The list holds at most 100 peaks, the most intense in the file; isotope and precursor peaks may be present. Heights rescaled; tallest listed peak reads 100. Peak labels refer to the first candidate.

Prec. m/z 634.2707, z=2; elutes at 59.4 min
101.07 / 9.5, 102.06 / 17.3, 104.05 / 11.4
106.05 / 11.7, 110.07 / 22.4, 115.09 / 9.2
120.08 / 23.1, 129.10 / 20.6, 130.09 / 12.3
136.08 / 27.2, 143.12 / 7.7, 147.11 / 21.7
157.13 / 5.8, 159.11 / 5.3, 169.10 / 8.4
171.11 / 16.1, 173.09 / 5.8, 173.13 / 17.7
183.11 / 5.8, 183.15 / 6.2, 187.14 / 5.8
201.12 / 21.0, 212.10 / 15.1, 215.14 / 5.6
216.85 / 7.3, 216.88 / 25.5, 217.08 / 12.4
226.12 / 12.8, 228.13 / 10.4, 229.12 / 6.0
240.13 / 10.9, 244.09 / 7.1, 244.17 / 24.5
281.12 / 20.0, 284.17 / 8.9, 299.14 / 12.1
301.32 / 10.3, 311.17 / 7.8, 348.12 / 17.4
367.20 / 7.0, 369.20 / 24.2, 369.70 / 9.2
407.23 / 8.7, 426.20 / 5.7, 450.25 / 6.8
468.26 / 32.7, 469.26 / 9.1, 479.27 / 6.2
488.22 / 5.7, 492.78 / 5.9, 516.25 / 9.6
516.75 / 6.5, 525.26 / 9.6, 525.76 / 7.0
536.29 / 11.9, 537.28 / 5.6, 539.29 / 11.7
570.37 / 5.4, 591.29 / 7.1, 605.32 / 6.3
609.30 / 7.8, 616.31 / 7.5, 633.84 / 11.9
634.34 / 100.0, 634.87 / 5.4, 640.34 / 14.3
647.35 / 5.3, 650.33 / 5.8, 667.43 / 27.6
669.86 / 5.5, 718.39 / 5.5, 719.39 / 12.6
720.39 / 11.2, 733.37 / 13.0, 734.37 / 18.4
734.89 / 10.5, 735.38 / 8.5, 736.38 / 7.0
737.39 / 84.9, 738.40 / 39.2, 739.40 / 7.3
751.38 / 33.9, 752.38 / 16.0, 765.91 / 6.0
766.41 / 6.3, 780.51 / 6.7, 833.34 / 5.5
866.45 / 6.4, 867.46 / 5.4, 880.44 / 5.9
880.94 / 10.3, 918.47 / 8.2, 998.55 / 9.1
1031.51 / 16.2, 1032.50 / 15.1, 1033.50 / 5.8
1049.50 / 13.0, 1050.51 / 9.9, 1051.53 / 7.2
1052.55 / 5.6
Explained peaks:
| m/z | ion |
|---|---|
| 201.12 | y2-H2O |
| 348.12 | b3 |
| 102.06 | immonium E |
| 217.08 | b2 |
| 106.05 | y1 |
| 104.05 | immonium M |
| 101.07 | immonium Q |
| 833.34 | b7 |
Rank 1: TDMIDQEESIS (confidence 90%)
Modifications: none | Formula: C50H82N12O24S | Precursor mass error: -1.4 ppm | Matched intensity: 8% | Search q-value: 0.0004 | Source protein: Translin-associated protein X (Tsnax, Q9QZE7) | Organism: Mus musculus | Measured neutral mass: 1266.527 Da | Residues the ladder does not order: T1-D2, I4-E7, E8-I10
Further peaks fit a co-eluting peptide: VAVCDIPPRGLK [z=2] - y1 147.11, b2 171.11, b5 488.22, y5 570.37, y6 667.43, y7 780.51, y9 998.55

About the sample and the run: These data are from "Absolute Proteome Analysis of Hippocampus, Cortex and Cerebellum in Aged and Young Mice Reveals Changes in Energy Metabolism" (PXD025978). Species: Mus musculus. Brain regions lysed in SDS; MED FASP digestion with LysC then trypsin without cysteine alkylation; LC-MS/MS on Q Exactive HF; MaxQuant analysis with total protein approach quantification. The sample: strain: C57BL/10J; extract: SDS lysate, MED FASP LysC and trypsin digest. Peptides were produced with trypsin as the protease. Setup: Q Exactive HF, HCD.